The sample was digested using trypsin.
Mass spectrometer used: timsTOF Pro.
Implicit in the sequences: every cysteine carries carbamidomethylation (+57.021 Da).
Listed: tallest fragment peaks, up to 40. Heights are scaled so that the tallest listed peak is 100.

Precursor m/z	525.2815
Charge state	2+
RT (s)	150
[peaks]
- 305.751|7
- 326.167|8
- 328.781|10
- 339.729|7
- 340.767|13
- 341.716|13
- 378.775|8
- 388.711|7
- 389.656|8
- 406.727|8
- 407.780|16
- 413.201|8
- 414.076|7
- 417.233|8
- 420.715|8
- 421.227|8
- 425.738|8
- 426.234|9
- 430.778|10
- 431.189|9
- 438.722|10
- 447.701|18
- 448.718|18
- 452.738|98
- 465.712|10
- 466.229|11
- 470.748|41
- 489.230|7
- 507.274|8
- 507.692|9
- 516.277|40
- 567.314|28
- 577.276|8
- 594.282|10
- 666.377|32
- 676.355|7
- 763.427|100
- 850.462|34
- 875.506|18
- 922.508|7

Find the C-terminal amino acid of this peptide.
Residue: lysine (K).

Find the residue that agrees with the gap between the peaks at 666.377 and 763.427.
The interval measures 97.050 and matches proline (P), residue mass 97.053.

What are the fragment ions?
326.167 internal-PVE, 413.201 internal-SPVE, 425.738 y7^2, 452.738 y8-17^2, 466.229 b5-17, 489.230 internal-PVEY, 516.277 prec-18^2, 567.314 y4, 594.282 b6-18, 666.377 y5, 763.427 y6, 850.462 y7

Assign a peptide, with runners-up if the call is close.
QASPVEYKK
How sure: confident, 99%

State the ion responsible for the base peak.
m/z 763.427 corresponds to y6, i.e. the last 6 residues (PVEYKK), charge 1+.

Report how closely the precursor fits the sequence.
Calculated m/z 525.2849 implies an error of -6.5 ppm.

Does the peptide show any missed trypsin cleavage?
1, after K8.